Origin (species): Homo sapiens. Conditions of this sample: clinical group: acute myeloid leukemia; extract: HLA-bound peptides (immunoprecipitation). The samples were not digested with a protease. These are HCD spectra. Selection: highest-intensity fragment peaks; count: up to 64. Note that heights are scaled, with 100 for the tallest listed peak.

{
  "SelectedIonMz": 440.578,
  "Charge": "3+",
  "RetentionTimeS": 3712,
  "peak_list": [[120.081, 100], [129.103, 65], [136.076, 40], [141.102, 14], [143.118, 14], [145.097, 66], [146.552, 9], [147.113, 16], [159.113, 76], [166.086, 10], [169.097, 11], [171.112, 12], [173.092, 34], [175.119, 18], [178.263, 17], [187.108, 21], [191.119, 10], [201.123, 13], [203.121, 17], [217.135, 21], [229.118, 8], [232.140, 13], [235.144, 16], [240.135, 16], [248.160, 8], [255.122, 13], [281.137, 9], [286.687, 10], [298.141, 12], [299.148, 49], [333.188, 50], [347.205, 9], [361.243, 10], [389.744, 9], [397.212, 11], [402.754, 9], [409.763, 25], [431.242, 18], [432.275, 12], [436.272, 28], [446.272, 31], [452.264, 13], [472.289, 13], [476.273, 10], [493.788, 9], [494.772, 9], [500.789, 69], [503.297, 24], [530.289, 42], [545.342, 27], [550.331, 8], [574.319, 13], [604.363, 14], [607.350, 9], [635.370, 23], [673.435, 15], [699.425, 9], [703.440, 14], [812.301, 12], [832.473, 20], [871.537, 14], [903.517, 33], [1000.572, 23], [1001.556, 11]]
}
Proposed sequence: TAFPAEVKDLTK (0.99)
PTMs: none
Calculated mass: 1318.7133 Da
Bonds covered: 10 of 11
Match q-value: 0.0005
Source protein: Dedicator of cytokinesis protein 11 (DOCK11, Q5JSL3)
Residues: 1567-1578
Species: Homo sapiens
Residues the ladder does not order: T1-A2
Fragment assignments: 120.081 -> F immonium | 500.789 -> y9^2 | 145.097 -> a2 | 129.103 -> y1-H2O | 173.092 -> b2 | 903.517 -> y8 | 1000.572 -> y9 | 832.473 -> y7 | 147.113 -> y1 | 703.440 -> y6 | 604.363 -> y5 | 452.264 -> y8^2 | 574.319 -> y10^2 | 298.141 -> internal PAE | 397.212 -> internal PAEV | 361.243 -> y3 | 476.273 -> y4 | 248.160 -> y2